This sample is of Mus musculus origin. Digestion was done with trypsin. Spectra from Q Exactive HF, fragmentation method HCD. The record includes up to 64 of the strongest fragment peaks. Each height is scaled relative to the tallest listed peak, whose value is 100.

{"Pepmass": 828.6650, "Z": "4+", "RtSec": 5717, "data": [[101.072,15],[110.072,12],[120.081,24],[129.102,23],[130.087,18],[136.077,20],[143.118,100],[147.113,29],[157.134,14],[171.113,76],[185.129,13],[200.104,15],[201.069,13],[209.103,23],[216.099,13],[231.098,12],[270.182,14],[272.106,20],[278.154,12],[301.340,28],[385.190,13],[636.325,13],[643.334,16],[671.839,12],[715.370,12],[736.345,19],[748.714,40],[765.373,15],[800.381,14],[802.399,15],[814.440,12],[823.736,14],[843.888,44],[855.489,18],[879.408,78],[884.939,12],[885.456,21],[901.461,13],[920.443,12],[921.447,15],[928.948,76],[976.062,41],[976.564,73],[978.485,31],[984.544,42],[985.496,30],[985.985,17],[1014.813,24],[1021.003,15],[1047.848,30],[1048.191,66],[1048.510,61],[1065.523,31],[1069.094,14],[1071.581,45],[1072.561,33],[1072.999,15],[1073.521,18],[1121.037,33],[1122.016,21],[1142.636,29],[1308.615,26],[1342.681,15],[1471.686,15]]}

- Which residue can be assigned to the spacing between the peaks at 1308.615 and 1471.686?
  The gap is 163.071, which matches tyrosine (Y), residue mass 163.063.

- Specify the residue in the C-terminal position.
  That is lysine (K).

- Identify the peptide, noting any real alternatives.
  AVVSQRLTESPCALVASQYGWSGNMERIMK (prob. 99%)

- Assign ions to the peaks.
  143.118 a2; 879.408 y15(2+); 171.113 b2; 928.948 y16(2+); 1048.191 y28(3+)+i; 1071.581 b10; 843.888 y14(2+); 984.544 b9; 1121.037 y20(2+); 978.485 y8; 1065.523 y9; 985.496 y17(2+); 1047.848 y28(3+); 147.113 y1; 1308.615 y11; 1014.813 y27(3+); 129.102 y1-H2O; 136.077 immonium Y; 272.106 internal PCA; 736.345 y12(2+); 130.087 y1-NH3; 101.072 immonium Q; 1021.003 y18(2+); 1471.686 y12; 1342.681 b13; 157.134 internal AL-CO; 800.381 y13(2+); 270.182 b3; 216.099 internal SQ; 385.190 internal PCAL; 636.325 b12(2+); 201.069 internal PC; 185.129 internal AL; 671.839 b13(2+); 231.098 internal TE; 920.443 y16-NH3(2+); 278.154 y2

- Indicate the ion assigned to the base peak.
  It is a2 at m/z 143.118: the first 2 residues (AV), charge 1+, minus CO.

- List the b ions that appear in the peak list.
  b2, b3, b9, b10, b12 and b13.